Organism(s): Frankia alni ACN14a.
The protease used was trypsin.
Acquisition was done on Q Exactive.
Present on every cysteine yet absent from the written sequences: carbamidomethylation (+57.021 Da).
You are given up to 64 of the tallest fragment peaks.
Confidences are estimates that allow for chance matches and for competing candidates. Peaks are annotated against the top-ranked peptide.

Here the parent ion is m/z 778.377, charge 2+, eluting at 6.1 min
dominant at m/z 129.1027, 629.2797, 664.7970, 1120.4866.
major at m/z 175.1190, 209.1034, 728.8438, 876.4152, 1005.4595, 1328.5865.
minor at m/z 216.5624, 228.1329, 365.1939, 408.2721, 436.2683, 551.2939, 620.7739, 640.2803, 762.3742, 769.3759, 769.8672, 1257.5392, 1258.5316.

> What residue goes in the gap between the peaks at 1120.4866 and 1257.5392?
Gap: 137.0526 | Match: histidine (H) | Residue mass: 137.0589

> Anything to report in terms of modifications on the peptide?
No, nothing to report.

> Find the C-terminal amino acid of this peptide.
The residue is arginine (R).

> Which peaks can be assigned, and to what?
175.1190 y1 +R, 762.3742 y8, 876.4152 y9 +N, 1005.4595 y10 +E, 1120.4866 y11 +D, 1257.5392 y12 +H, 629.2797 y12++, 1328.5865 y13 +A, 664.7970 y13++, 728.8438 y14++ +K, 436.2683 b4, 551.2939 b5 +D, 408.2721 a4, 769.3759 p-H2O++, 769.8672 p-NH3++, 209.1034 int(AH), 1258.5316 y12 13C

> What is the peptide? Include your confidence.
VKAHDENGTTGVGDR
Certainty: 99%

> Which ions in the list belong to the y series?
y1, y8, y9, y10, y11, y12, y13 and y14.

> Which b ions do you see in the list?
b4 and b5.

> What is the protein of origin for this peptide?
Small ribosomal subunit protein uS17 (rpsQ, Q0RRR2), residues 66 to 80.